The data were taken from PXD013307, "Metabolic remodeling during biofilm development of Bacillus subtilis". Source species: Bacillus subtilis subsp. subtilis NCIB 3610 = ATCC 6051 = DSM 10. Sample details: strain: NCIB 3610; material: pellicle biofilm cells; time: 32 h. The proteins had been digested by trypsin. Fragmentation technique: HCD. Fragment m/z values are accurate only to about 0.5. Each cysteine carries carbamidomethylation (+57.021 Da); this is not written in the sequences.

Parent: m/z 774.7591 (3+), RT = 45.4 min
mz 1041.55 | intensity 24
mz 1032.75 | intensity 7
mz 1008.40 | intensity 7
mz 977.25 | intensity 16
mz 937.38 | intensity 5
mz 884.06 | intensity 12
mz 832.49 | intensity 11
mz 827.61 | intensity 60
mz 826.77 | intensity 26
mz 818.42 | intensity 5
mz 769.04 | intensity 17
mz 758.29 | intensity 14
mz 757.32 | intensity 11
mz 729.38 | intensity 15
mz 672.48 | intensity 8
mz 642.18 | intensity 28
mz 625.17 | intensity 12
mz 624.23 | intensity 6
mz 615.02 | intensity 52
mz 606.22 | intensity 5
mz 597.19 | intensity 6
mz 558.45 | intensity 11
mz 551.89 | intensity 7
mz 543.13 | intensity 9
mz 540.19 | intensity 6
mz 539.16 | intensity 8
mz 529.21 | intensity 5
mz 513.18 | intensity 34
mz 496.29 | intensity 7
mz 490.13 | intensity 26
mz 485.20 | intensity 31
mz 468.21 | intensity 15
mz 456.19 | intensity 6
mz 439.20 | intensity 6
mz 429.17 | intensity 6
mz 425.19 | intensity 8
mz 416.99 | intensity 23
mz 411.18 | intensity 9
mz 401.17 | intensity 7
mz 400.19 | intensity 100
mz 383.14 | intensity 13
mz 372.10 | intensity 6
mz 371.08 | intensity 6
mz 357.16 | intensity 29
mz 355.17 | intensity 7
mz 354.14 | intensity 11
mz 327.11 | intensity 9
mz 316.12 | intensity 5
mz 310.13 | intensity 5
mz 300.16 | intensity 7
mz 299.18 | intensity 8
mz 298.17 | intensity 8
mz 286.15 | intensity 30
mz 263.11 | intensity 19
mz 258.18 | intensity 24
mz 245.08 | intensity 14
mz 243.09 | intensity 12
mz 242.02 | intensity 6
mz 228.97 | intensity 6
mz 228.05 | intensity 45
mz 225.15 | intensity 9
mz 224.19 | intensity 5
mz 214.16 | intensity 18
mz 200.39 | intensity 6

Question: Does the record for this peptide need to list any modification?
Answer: No, nothing to report.

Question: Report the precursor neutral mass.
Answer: The calculation (m/z − 1.00728) × 3 returns 2321.255 Da.

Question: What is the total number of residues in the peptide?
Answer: A total of 21 residues.

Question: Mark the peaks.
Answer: 468.21 is y4+, 624.23 is y5+ +R, 832.49 is y7+ +HA, 416.99 is y7++, 558.45 is y10++ +PAD, 615.02 is y11++ +L, 672.48 is y12++ +D, 729.38 is y13++ +L, 826.77 is y15++ +PV, 551.89 is y15+++, 1041.55 is y19++, 242.02 is b2+ +QL, 224.19 is b2-H2O+, 225.15 is b2-NH3+, 411.18 is b4-NH3+, 214.16 is a2+, 400.19 is a4+, 354.14 is b3-NH3+ or y3-NH3+, 769.04 is p-H2O+++

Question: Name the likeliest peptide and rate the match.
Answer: QLEGELPVLDLPADHARPPVR
Confidence: 99%
Also possible: none close

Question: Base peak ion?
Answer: m/z 400.19 is labelled a4+, which refers to the first 4 residues (QLEG), charge 1+, minus CO.